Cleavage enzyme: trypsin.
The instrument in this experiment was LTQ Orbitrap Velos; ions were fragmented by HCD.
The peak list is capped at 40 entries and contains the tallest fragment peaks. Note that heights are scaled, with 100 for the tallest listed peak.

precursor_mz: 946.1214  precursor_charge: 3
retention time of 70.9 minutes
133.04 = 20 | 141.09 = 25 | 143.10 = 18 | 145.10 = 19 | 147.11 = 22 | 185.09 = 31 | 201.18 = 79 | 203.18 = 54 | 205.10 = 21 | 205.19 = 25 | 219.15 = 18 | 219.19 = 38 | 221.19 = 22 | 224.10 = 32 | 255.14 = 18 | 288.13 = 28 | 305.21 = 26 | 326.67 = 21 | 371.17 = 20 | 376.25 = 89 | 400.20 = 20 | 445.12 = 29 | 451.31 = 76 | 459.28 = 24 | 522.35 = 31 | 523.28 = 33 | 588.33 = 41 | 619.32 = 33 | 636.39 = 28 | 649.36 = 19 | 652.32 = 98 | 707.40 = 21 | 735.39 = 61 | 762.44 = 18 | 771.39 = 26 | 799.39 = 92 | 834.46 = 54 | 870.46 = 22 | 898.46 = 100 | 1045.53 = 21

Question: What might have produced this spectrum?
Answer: [iTRAQ8plex]-AM[Oxidation]EFVFGTTFVC[Carbamidomethyl]NNM[Oxidation]DNAK[iTRAQ8plex]
Posterior probability: 98%
Other candidates: none

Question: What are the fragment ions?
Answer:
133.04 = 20 imm. C(cam) | 141.09 = 25 ? | 143.10 = 18 ? | 145.10 = 19 ? | 147.11 = 22 ? | 185.09 = 31 ? | 201.18 = 79 ? | 203.18 = 54 ? | 205.10 = 21 ? | 205.19 = 25 ? | 219.15 = 18 ? | 219.19 = 38 ? | 221.19 = 22 ? | 224.10 = 32 ? | 255.14 = 18 ? | 288.13 = 28 ? | 305.21 = 26 cleaved tag | 326.67 = 21 ? | 371.17 = 20 ? | 376.25 = 89 b1 | 400.20 = 20 ? | 445.12 = 29 ? | 451.31 = 76 y1 | 459.28 = 24 b2-CH4SO | 522.35 = 31 y2 | 523.28 = 33 b2 | 588.33 = 41 b3-CH4SO | 619.32 = 33 ? | 636.39 = 28 y3 | 649.36 = 19 ? | 652.32 = 98 b3 | 707.40 = 21 ? | 735.39 = 61 b4-CH4SO | 762.44 = 18 ? | 771.39 = 26 a4 | 799.39 = 92 b4 | 834.46 = 54 y5-CH4SO | 870.46 = 22 a5 | 898.46 = 100 b5 | 1045.53 = 21 b6

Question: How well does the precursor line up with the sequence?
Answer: The deviation from the calculated m/z of 946.1237 is -2.4 ppm.

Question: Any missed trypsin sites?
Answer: None were missed.